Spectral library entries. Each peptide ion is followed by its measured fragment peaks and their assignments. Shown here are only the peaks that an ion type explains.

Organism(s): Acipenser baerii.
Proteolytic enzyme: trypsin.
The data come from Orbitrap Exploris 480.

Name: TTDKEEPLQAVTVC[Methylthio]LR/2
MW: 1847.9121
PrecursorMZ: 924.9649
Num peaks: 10
557.26 12 b5-H2O
575.27 17 b5
637.32 10 y5
704.31 19 b6
736.39 7 y6
807.43 13 y7
935.48 10 y8
1145.62 100 y10
1274.66 37 y11
1403.70 35 y12
Match confidence: 99%

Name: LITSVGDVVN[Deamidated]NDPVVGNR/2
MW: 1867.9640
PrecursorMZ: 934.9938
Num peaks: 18
227.18 23 b2
272.13 9 y2-NH3
328.22 8 b3
346.18 19 y3
397.24 15 b4-H2O
445.25 11 y4
496.31 8 b5-H2O
641.37 100 y6
756.40 8 y7
870.44 40 y8
985.47 75 y9
1084.54 66 y10
1183.61 23 y11
1298.64 17 y12
1355.65 81 y13
1454.73 14 y14
1541.75 11 y15
1642.80 9 y16
Match confidence: 98%

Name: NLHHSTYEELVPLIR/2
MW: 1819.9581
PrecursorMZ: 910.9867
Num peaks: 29
110.07 45 Imm-H
175.12 11 y1
200.14 4 a2
225.10 4 HS internal
247.13 5 HH-CO internal
275.13 14 HH internal
347.18 20 b3-H2O
365.19 36 b3
474.26 9 a4
498.34 23 y4
502.25 12 b4
589.28 5 b5
597.40 6 y5
672.32 3 b6-H2O
710.49 8 y6
839.53 10 y7
968.58 11 y8
1111.48 5 b9
1131.64 17 y9
1224.57 6 b10
1232.69 30 y10
1301.71 6 y11-H2O
1319.72 89 y11
1323.62 7 b11
1438.77 10 y12-H2O
1456.78 100 y12
1575.82 12 y13-H2O
1593.84 39 y13
1820.97 57 p
Match confidence: 99%